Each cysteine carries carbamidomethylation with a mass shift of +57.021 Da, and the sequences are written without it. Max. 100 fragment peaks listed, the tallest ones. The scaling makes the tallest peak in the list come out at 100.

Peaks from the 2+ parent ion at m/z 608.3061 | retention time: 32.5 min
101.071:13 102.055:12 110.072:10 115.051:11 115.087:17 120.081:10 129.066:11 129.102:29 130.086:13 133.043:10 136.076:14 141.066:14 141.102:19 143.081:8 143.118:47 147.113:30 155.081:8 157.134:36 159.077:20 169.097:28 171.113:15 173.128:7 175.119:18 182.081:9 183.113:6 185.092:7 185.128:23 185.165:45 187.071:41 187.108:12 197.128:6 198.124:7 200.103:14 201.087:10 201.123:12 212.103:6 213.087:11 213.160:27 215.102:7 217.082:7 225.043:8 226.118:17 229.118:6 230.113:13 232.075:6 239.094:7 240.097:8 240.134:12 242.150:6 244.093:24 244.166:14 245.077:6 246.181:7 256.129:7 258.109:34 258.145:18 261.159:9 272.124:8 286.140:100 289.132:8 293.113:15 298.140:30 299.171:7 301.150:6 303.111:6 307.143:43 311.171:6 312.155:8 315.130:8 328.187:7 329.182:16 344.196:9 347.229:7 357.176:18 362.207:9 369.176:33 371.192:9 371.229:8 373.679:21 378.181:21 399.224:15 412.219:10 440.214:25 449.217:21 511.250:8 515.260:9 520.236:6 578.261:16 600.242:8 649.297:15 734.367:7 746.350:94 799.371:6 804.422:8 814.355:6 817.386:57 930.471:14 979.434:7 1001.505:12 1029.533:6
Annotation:
  147.113 y1
  307.143 y2
  378.181 y3
  449.217 y4
  578.261 y5
  649.297 y6
  746.350 y7
  373.679 y7^2
  817.386 y8
  930.471 y9
  1029.533 y10
  187.071 b2
  286.140 b3
  399.224 b4
  129.102 y1-18
  130.086 y1-17
  289.132 y2-18
  799.371 y8-18
  159.077 a2
  258.145 a3
  371.229 a4
  240.134 int(APA)
  272.124 int(AEA)
  298.140 int(PAE)
  303.111 int(AAC)
  328.187 int(DVI)
  369.176 int(APAE)
  440.214 int(PAEAA)
  600.242 int(PAEAAC)
  102.055 imm(E)
  133.043 imm(C(cam))
What it could be:
- ADVIAPAEAACK: very strong
PTMs: only the fixed ones
Calculated mass: 1214.5965 Da
Mass error: +0.9 ppm
Matched intensity: 47%
Bond coverage: 10 of 11
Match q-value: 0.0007
From protein: Band 7 protein (SEA0027, Q54704)
Neutral mass: 1214.598 Da
Residues whose order the peaks leave open: A1-D2

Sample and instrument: Material from Synechococcus elongatus PCC 7942 = FACHB-805 was analysed. Sample details: strain: PCC 7942; material: isolated thylakoid membranes; genotype: wild type; medium: BG11; treatment: growth light (40 µmol photons m-2 s-1); time: 14 days. Proteolysis was carried out with trypsin. Acquisition instrument: Q Exactive.